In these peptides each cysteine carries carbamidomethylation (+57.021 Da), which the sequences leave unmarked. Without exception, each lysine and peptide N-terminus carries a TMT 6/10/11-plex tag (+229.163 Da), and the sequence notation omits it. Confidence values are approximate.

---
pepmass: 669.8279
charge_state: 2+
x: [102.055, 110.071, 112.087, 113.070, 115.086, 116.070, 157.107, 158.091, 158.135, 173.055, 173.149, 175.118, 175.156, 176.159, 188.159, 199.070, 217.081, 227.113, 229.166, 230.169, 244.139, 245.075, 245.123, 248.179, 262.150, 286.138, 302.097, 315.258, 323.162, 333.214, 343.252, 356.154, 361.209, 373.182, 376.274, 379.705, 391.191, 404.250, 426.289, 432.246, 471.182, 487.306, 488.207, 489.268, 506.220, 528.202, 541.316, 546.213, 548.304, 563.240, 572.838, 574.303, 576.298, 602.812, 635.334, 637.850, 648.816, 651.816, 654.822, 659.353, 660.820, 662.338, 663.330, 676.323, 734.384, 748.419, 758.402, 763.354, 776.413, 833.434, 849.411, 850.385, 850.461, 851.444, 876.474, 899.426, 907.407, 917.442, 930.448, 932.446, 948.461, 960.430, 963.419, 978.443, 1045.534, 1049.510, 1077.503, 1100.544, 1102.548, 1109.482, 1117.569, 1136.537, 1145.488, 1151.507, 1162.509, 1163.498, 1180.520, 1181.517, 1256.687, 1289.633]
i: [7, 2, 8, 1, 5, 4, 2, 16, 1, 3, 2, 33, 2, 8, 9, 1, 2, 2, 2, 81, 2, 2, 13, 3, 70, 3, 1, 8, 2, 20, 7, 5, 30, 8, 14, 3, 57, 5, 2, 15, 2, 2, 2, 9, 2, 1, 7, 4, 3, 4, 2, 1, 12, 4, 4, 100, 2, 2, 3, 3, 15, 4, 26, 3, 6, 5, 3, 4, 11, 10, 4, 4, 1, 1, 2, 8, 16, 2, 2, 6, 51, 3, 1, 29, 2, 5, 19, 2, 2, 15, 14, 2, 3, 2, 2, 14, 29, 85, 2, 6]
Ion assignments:
175.118,y1 +R
262.150,y2 +S
391.191,y3 +E
506.220,y4 +D
563.240,y5 +G
676.323,y6 +L
763.354,y7 +S
850.385,y8 +S
907.407,y9 +G
978.443,y10 +A
361.209,b1 +M
432.246,b2 +A
489.268,b3 +G
576.298,b4 +S
663.330,b5 +S
776.413,b6 +L
833.434,b7 +G
948.461,b8 +D
1077.503,b9 +E
157.107,y1-H2O
158.091,y1-NH3
244.139,y2-H2O
245.123,y2-NH3
373.182,y3-H2O
488.207,y4-H2O
546.213,y5-NH3
960.430,y10-H2O
758.402,b6-H2O
930.448,b8-H2O
333.214,a1
404.250,a2
548.304,a4
635.334,a5
748.419,a6
1049.510,a9
660.820,p-H2O++
173.055,int(GD)
199.070,int(ES-H2O)
217.081,int(ES)
245.075,int(DE)
286.138,int(LGD)
302.097,int(GDE)
102.055,Imm-E
112.087,Imm-R-NH3
230.169,tag ion
Rank 1: MAGSSLGDESR
Conf.: almost certain, 99%
Monoisotopic mass: 1337.6448 Da | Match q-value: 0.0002 | Protein's organism: Nematostella vectensis | Neutral mass: 1337.641 Da | Order taken from the database: none

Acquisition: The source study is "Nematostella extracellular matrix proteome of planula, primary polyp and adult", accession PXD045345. Sample origin: Nematostella vectensis. Sample details: material: decellularized mesoglea (extracellular matrix). Digestion: trypsin. The instrument used was Q Exactive.